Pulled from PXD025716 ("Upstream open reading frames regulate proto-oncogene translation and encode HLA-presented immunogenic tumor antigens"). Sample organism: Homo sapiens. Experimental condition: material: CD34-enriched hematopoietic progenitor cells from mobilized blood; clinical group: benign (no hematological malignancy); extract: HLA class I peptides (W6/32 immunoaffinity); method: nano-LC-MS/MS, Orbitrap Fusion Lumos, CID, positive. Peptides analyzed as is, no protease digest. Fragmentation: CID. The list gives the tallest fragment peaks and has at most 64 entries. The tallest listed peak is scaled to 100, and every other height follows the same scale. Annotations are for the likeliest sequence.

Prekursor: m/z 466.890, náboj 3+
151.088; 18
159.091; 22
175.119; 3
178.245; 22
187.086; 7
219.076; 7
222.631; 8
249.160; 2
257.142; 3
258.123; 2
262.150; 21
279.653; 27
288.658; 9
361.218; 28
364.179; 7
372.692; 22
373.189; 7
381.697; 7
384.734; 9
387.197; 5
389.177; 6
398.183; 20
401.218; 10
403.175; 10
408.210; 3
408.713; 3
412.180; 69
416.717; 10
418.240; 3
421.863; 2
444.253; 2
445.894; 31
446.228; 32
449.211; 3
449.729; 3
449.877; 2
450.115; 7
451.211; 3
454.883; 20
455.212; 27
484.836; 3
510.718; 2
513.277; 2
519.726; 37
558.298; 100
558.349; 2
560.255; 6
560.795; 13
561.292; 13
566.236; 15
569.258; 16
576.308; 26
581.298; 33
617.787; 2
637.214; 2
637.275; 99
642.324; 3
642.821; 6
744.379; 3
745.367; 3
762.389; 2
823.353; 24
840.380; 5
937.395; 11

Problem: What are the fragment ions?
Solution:
imm. W 159.091
y(1) 175.119
y(4)-H2O^2 222.631
internal AW 258.123
y(2) 262.150
y(5)-H2O^2 279.653
y(5)^2 288.658
y(3) 361.218
y(6)-H2O^2 372.692
y(6)^2 381.697
b(6)-H2O^2 403.175
y(7)-H2O^2 408.210
y(7)-H2O^2 M+1 408.713
b(6)^2 412.180
y(4)-H2O 444.253
b(3) 451.211
b(8)-H2O^2 510.718
b(8)^2 519.726
y(5)-H2O 558.298
b(9)-H2O^2 560.255
b(4) 566.236
b(9)^2 569.258
y(5) 576.308
b(5) 637.275
y(6)-H2O 744.379
y(6)-NH3 745.367
y(6) 762.389
b(6) 823.353
b(7) 937.395

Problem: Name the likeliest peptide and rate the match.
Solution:
* RYMDAWNTVSR | 0.99

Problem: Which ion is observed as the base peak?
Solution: You are looking at y(5)-H2O at m/z 558.298, which corresponds to the last 5 residues (NTVSR), charge 1+ after loss of water.

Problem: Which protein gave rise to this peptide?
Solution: Mitochondrial import inner membrane translocase subunit Tim13 (TIMM13, Q9Y5L4), residues 72 to 82.

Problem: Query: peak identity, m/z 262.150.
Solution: Ion: y(2). m/z: 262.150. Corresponds to the last 2 residues (SR), charge 1+.

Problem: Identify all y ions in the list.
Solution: y1, y2, y3, y5 and y6.